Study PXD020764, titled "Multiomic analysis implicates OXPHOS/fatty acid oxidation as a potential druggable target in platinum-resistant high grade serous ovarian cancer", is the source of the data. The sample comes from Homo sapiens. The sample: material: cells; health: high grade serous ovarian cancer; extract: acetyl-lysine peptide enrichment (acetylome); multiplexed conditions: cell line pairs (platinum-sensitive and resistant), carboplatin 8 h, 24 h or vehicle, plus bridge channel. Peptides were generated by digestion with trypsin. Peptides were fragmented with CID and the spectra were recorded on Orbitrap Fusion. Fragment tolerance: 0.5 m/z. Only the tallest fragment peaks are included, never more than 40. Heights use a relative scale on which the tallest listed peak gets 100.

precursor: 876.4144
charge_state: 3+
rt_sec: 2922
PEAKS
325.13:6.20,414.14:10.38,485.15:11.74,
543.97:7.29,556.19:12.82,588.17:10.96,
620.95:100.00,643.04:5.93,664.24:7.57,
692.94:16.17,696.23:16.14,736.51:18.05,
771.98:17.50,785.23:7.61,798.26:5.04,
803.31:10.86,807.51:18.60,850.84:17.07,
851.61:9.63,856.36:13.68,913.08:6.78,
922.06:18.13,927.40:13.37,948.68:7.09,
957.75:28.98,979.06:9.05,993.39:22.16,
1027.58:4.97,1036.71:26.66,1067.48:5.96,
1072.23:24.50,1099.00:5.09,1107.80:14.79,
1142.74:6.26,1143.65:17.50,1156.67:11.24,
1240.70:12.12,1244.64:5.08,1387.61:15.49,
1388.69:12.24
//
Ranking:
1) (+42.01)-AASAAAASAAAASAASGSPGPGEGSAGGEK(+42.01)R [99%]
Modified residues: acetylation on the N-terminus and acetylation on K30; Precursor error: -0.2 ppm; Measured neutral mass: 2626.221 Da; Order not shown by the fragments: A1-A5, P19-G20, P21-E23, G24-A26, G27-R31
Fragment ions: y13++ (620.95), y22++ (957.75), y24++ (1036.71), y25++ (1072.23), y23++ (993.39), y18++ (807.51), y21++ (922.06), y16++ (736.51), y17++ (771.98), y19++ (850.84), y15++ (692.94), b9-H2O+ (696.23), b18+ (1387.61), y26++ (1107.80), b11+ (856.36), b12+ (927.40), b7+ (556.19), b18+ iso1 (1388.69), y13+ (1240.70), b6+ (485.15), y5+ (588.17), y8+ (803.31), b5+ (414.14), b10+ (785.23), y14++ (664.24), y11++ (543.97), b4-H2O+ (325.13), b14-H2O+ (1067.48), y18-H2O++ (798.26), y24-H2O++ (1027.58)